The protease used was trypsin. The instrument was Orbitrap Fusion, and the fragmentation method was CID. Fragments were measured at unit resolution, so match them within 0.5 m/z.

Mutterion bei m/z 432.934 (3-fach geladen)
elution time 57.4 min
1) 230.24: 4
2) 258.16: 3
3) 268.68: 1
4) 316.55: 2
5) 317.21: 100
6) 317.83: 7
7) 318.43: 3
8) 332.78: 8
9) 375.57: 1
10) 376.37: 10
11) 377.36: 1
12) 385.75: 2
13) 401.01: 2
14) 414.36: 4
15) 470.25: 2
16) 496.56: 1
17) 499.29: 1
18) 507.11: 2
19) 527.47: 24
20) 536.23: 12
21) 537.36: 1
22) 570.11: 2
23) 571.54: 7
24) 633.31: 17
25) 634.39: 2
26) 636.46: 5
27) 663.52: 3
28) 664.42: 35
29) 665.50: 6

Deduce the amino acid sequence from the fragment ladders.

Given a precursor m/z of 432.934 and a charge of 3+, the neutral mass equals 1295.780 Da.

From a start of water plus a proton (19.018), the y ions read from the C-terminal end:
y1 376.37: +357.35 = K(+229.16)
y2 536.23: +159.86 = C(+57.02)
y3 633.31: +97.08 = P
What remains between the final y ion and the whole peptide (MH+)? 663.48 = a gap, not read here

Take a proton (1.007) as the start and read the b series from the N-terminus:
b2 414.36: +413.35 = a gap that could be A + L/I, or P + S, after taking off the terminal +229.16
b3 527.47: +113.11 = L/I
b4 664.42: +136.95 = H
From the last b ion up to MH+ less water: 614.36 = a gap, not read here

That gives (413.35 Da)LHPC(cam)K(tmt); these steps do not settle the rest. Read L as L or I.

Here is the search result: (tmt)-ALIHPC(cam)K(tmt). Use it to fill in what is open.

413.35: (tmt)-AL, 413.284 by calculation
Whole peptide: calculated 1295.779 Da, measured 1295.780.

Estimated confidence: very high
Marked peaks: 317.21 [y3^2] | 332.78 [b4^2] | 376.37 [y1] | 377.36 [y1 M+1] | 414.36 [b2] | 527.47 [b3] | 536.23 [y2] | 537.36 [y2 M+1] | 633.31 [y3] | 634.39 [y3 M+1] | 664.42 [b4] | 665.50 [b4 M+1]